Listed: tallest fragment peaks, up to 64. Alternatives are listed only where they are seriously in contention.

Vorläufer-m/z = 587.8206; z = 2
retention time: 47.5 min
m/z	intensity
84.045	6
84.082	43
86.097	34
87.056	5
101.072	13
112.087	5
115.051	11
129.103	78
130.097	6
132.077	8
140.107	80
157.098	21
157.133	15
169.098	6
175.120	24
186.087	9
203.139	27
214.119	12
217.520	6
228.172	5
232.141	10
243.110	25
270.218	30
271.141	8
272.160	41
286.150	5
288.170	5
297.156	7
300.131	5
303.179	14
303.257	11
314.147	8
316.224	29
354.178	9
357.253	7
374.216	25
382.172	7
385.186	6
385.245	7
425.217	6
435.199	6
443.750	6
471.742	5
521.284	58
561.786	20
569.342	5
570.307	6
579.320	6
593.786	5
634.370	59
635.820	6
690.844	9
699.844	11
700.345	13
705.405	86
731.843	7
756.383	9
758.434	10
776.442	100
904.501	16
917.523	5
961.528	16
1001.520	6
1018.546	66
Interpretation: GVGGQAALFAAGR
Certainty: secure
Other contenders: none close
PTMs: none; Theoretical neutral mass: 1173.6255 Da; Share of listed intensity explained: 60%; Backbone bonds with an ion: 11 of 12; Protein match: SCRIB overlapping open reading frame protein (SCRIB, C0HLS1)
Assigned peaks: 84.045 [imm Q-NH3] | 86.097 [imm L/I] | 87.056 [internal GG-CO] | 101.072 [imm Q] | 112.087 [imm R-NH3] | 115.051 [internal GG] | 129.103 [a2+] | 157.098 [b2+] | 175.120 [y1+] | 186.087 [internal GQ] | 214.119 [b3+] | 232.141 [y2+] | 243.110 [internal GGQ] | 271.141 [b4+] | 286.150 [y3-NH3+] | 303.179 [y3+] | 314.147 [internal GGQA] | 374.216 [y4+] | 382.172 [b5-NH3+] | 521.284 [y5+] | 634.370 [y6+] | 705.405 [y7+] | 776.442 [y8+] | 904.501 [y9+] | 961.528 [y10+] | 1001.520 [y11-NH3+] | 1018.546 [y11+]

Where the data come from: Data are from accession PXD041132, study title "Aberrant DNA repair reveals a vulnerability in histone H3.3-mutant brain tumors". Sample from Homo sapiens. Sample conditions: strain: U2OS; material: cells (histone gel bands from total extract). Cleavage enzyme: trypsin. For these measurements the instrument was Q Exactive HF and fragmentation was done by HCD.